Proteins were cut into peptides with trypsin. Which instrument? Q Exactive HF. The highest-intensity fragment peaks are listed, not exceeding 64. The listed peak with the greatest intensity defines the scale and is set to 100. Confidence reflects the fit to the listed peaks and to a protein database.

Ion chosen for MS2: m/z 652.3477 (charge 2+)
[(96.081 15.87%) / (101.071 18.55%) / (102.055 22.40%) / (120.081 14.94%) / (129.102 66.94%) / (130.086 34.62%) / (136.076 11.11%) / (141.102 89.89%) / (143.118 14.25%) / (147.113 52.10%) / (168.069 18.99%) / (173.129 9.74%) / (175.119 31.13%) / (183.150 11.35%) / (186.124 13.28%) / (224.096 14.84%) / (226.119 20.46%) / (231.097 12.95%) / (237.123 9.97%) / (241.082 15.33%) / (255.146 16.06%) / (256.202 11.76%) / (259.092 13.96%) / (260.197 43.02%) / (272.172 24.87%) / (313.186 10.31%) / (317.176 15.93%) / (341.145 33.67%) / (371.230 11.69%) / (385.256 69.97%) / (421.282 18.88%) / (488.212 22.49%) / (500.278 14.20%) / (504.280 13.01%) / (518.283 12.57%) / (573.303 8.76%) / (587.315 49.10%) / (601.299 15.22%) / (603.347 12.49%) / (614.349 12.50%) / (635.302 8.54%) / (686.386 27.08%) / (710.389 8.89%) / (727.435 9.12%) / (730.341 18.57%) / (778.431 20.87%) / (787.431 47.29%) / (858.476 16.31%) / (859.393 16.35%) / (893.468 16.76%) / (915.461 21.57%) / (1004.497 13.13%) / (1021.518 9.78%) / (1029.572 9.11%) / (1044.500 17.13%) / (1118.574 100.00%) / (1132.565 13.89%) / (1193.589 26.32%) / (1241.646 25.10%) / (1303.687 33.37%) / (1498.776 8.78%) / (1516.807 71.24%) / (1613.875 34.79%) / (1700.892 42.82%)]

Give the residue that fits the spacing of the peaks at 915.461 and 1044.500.
The gap amounts to 129.039; the matching residue is glutamate (E) at residue mass 129.043.

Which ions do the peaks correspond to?
101.071 immonium Q, 102.055 immonium E, 120.081 immonium F, 129.102 y1-H2O, 130.086 y1-NH3, 147.113 y1, 186.124 b1, 260.197 y2, 341.145 internal PQD, 371.230 y3-H2O, 488.212 internal PQDF, 518.283 y4, 601.299 internal PQDFL, 730.341 internal PQDFLE, 778.431 y6, 893.468 y7, 915.461 b7, 1004.497 y8-NH3, 1021.518 y8, 1044.500 b8, 1118.574 y9, 1303.687 prec

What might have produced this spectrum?
[Carbamidomethyl]-KPQDFLEELK [85%]; else K[Carbamidomethyl]PQDFLEELK [5%]
The site of the modification is ambiguous.

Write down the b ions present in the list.
b1, b7 and b8.

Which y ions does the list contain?
y1, y2, y4, y6, y7, y8 and y9.

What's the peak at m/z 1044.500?
The annotation at m/z 1044.500 is b8, which stands for the first 8 residues (KPQDFLEE), charge 1+.